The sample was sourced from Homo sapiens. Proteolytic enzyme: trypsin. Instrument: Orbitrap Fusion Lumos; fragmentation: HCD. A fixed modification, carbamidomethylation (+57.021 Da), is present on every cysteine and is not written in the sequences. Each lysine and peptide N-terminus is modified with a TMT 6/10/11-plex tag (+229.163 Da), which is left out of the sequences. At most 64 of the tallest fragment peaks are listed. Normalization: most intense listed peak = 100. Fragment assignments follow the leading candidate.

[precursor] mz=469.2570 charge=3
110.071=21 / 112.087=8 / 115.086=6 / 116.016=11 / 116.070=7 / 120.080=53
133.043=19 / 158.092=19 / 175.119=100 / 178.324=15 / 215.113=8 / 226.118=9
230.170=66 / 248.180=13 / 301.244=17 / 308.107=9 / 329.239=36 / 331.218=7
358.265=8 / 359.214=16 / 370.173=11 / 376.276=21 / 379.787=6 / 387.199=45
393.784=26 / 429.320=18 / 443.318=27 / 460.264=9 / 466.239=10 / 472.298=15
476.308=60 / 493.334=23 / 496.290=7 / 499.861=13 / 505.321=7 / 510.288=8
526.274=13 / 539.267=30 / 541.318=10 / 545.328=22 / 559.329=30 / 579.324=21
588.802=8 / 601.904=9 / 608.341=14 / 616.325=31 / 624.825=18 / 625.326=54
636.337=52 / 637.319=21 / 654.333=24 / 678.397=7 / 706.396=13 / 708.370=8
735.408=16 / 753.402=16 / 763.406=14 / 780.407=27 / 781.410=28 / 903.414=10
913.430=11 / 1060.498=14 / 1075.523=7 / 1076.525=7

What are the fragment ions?
175.119 y1+ | 387.199 y3+ | 539.267 y8++ | 329.239 b1+ | 476.308 b2+ | 636.337 b3+ | 735.408 b4+ | 510.288 b6++ | 616.325 b8++ | 158.092 y1-NH3+ | 370.173 y3-NH3+ | 526.274 y4-NH3+ | 654.333 y5-NH3+ | 753.402 y6-NH3+ | 913.430 y7-NH3+ | 1060.498 y8-NH3+ | 301.244 a1+ | 608.341 a3+ | 308.107 FC internal | 112.087 Imm-R-NH3 | 120.080 Imm-F | 133.043 Imm-C(cam) | 230.170 intact tag

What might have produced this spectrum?
VFCVQRPDR
Posterior probability: 99%

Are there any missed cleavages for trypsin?
No missed sites.